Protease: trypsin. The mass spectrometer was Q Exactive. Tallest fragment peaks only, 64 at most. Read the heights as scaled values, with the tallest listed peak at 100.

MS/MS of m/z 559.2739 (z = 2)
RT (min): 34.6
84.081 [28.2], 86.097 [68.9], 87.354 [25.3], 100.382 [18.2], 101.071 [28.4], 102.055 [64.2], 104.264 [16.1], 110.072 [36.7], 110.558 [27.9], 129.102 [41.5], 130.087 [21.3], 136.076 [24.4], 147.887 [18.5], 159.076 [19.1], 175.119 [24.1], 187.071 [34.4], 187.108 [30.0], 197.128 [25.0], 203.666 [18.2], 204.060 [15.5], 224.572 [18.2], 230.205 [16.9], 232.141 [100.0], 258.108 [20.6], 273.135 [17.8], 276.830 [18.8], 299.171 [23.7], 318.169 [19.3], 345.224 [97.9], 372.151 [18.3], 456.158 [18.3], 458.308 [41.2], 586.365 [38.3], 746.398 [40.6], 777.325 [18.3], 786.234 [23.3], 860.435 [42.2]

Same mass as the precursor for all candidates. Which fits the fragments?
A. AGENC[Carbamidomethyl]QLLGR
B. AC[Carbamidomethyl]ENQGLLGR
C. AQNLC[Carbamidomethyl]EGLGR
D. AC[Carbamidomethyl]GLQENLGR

A

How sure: 0.99
Annotation: 86.10 (immonium L/I) | 101.07 (a2) | 102.06 (immonium E) | 159.08 (internal GE-28) | 175.12 (y1) | 187.07 (internal GE) | 232.14 (y2) | 258.11 (b3) | 345.22 (y3) | 372.15 (b4) | 458.31 (y4) | 586.37 (y5) | 746.40 (y6) | 860.44 (y7)